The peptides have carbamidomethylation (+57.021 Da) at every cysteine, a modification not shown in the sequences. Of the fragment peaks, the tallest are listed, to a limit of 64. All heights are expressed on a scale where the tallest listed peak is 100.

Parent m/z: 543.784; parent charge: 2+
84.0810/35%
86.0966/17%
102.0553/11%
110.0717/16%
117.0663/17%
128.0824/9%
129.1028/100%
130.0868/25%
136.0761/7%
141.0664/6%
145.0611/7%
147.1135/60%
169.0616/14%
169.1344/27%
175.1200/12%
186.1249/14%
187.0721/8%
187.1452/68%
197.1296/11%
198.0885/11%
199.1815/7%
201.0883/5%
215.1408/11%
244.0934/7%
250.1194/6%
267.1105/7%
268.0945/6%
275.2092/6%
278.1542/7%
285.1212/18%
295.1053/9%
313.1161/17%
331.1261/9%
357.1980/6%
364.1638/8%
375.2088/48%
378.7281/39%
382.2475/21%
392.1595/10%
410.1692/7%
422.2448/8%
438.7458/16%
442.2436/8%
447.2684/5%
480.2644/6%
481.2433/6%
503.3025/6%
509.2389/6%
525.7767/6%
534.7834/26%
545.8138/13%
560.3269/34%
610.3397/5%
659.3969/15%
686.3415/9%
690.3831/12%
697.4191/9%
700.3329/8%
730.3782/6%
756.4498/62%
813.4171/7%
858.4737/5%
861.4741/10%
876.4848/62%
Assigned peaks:
  147.11 y1
  278.15 y2
  375.21 y3
  503.30 y4
  560.33 y5
  659.40 y6
  756.45 y7
  378.73 y7++
  422.24 y8++
  187.07 b2
  244.09 b3
  331.13 b4
  129.10 y1-H2O
  130.09 y1-NH3
  357.20 y3-H2O
  442.24 y9-NH3++
  169.06 b2-H2O
  313.12 b4-H2O
  410.17 b5-H2O
  509.24 b6-H2O
  102.06 a1
  534.78 prec-H2O++
  382.25 int PVGK
  610.34 int PVGKPM
  84.08 K-NH3 immonium
Leading candidate: EGGSPVGKPMK
Certainty: 0.99
Next best: none
Modifications: none | Calculated monoisotopic mass: 1085.5539 Da | Share of listed intensity explained: 54% | Bond coverage: 9 of 10 | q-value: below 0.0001 | Residues whose order the peaks leave open: E1-G2

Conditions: The sample derives from Prevotella intermedia ATCC 25611 = DSM 20706. Conditions of this sample: strain: ATCC 25611; medium: brain-heart infusion and tryptic soy broth with hemin, vitamin K and cysteine; time: 24 h growth. Digestion was done with trypsin. Source instrument: Orbitrap Fusion Lumos.